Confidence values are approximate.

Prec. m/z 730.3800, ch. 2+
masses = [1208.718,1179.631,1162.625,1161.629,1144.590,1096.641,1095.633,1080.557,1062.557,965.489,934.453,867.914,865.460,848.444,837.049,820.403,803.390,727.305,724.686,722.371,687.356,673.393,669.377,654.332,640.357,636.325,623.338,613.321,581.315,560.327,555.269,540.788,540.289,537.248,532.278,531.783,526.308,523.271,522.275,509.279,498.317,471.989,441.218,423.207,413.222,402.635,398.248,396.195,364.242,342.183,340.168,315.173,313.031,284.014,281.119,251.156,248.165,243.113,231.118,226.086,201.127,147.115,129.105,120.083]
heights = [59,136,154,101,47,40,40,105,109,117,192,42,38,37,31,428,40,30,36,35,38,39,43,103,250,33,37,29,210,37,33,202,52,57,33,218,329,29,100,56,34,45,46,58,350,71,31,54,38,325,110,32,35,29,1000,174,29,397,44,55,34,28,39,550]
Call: KQVELFFYDTK(ac) (prob. 45%) or (ac)-KQVELFFYDTK (prob. 15%)
Localization is not certain.
Observed mass: 1458.745 Da
Ion assignments for the first candidate: 120.083 (immonium F); 636.325 (b10²⁺)

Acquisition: Species: Homo sapiens. Which fragmentation method? HCD.